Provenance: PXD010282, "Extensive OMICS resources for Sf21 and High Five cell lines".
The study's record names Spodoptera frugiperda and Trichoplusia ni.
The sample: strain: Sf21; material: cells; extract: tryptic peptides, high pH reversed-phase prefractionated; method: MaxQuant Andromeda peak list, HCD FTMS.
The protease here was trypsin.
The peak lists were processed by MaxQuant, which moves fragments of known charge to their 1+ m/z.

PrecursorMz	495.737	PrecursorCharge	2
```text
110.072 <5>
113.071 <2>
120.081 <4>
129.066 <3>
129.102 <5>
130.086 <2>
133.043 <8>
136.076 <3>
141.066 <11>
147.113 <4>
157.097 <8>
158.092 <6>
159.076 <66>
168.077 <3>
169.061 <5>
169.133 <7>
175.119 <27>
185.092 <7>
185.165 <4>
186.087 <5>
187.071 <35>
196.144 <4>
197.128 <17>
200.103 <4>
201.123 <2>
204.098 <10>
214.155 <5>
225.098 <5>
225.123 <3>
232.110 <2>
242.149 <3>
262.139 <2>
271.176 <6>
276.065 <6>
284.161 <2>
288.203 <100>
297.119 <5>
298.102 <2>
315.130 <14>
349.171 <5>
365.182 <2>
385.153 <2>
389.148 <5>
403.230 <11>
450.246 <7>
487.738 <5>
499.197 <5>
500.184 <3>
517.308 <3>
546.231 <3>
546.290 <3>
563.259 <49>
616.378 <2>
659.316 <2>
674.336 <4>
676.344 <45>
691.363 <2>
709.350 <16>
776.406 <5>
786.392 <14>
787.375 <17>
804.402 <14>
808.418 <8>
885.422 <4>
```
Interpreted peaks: {"y1 +R": 175.12, "y2 +L": 288.20, "y3 +D": 403.23, "y4 +C[+57.0215]": 563.26, "y5 +I": 676.34, "y6 +Q": 804.40, "b2 +DA": 187.07, "b3 +Q": 315.13, "y1-NH3": 158.09, "y2-NH3": 271.18, "y4-NH3": 546.23, "y5-NH3": 659.32, "y6-H2O": 786.39, "y6-NH3": 787.38, "b2-H2O": 169.06, "b3-H2O": 297.12, "b3-NH3": 298.10, "a2": 159.08, "int AQ": 200.10, "int QI-CO": 214.16, "int QI": 242.15, "int C[+57.0215]D": 276.07, "int IC[+57.0215]D": 389.15, "imm C(cam)": 133.04}
Match: DAQIC[+57.0215]DLR
Probability: 99%
Elemental formula: C39H67N13O15S; Monoisotopic mass: 989.4600 Da; Intensity explained: 70%; Bonds covered: 6 of 7; Neutral mass: 989.459 Da; Residues whose order the peaks leave open: D1-A2